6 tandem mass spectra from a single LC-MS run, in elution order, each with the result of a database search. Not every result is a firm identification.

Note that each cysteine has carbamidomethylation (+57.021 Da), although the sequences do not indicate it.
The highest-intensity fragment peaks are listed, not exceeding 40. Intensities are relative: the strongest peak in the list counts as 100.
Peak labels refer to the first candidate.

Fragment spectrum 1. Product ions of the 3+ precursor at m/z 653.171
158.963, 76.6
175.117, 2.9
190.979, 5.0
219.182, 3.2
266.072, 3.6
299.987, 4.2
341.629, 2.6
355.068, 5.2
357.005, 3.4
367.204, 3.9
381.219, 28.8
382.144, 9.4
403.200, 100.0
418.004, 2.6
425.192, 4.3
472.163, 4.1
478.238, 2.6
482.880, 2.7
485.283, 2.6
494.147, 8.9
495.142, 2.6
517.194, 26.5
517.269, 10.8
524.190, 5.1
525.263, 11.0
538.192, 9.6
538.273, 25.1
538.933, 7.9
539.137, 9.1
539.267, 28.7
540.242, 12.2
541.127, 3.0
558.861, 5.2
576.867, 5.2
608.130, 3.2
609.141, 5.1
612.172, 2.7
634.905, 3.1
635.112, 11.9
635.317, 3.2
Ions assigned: no ion series assigned
Match: no reliable match

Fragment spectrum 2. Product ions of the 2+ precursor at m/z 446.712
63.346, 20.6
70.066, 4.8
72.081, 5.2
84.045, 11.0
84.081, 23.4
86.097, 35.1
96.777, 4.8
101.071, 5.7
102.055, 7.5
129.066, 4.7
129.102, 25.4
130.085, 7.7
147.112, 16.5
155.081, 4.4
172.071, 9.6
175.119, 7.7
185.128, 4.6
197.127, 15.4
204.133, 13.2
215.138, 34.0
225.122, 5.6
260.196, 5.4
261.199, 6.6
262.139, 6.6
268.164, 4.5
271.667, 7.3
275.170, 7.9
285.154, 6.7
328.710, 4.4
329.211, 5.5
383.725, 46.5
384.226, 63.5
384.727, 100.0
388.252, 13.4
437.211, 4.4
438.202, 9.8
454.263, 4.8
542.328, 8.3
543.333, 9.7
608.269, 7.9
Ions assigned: 147.112 y1, 262.139 y2, 608.269 y5, 172.071 b2, 285.154 b3, 129.102 y1-H2O, 130.085 y1-NH3, 438.202 p-NH3²⁺, 72.081 imm V, 84.081 imm K-NH3, 86.097 imm L/I
Match: GNLCSVDK 65%

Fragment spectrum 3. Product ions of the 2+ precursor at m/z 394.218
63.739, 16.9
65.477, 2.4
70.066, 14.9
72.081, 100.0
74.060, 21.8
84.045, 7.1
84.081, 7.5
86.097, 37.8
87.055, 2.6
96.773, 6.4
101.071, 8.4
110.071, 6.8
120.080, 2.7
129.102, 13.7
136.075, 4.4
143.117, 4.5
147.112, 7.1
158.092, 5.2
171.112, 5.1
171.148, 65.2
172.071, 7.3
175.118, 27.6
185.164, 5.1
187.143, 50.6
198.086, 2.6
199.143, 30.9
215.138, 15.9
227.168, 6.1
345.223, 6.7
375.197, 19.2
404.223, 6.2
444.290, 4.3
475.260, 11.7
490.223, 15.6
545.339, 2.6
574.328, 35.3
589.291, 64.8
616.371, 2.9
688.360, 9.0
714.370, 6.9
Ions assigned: 175.118 y1, 589.291 y5, 688.360 y6, 199.143 b2, 158.092 y1-NH3, 171.148 a2, 143.117 int. VA-CO, 171.112 int. VA, 72.081 imm V, 84.045 imm E-H2O
Match: VVADEVR 30%

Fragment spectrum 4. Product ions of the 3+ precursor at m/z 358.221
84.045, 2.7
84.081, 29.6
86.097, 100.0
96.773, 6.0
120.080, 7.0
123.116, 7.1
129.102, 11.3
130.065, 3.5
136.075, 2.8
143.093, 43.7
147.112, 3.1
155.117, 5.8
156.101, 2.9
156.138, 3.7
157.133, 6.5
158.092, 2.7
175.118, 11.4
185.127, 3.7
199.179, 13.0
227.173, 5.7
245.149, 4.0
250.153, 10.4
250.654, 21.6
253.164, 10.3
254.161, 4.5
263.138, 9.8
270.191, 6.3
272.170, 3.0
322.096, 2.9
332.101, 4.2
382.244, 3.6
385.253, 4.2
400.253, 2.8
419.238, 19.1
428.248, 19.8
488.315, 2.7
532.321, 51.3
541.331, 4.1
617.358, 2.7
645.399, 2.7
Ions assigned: no ion series assigned
Match: unknown

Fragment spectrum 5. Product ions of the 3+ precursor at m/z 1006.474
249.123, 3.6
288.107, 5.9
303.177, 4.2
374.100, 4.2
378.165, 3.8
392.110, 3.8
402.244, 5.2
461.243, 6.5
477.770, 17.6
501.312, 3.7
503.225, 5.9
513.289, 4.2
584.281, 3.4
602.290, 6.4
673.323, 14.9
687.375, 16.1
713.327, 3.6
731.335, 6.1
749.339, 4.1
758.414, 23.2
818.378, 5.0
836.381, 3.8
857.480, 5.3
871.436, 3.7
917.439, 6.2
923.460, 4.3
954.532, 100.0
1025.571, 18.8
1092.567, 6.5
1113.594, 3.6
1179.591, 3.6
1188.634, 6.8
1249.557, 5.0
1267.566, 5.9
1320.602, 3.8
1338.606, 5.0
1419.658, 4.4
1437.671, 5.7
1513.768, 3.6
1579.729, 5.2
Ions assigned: no ion series assigned
Match: no peptide assigned

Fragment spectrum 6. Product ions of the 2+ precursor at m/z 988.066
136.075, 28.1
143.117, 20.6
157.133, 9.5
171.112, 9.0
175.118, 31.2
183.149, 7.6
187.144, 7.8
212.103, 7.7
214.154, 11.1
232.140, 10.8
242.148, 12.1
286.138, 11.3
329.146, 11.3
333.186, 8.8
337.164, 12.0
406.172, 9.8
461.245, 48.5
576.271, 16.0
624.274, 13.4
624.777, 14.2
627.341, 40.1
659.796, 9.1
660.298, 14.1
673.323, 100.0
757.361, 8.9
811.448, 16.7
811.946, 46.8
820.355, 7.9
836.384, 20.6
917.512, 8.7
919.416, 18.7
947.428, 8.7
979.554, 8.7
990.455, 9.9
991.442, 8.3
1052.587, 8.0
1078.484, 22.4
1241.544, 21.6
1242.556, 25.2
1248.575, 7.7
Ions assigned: no ion series assigned
Match: no peptide assigned

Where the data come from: Sample conditions: organism: Synechococcus; treatment: cyanophage infection. Digestion protease: trypsin. Spectra were recorded on Q Exactive using HCD fragmentation.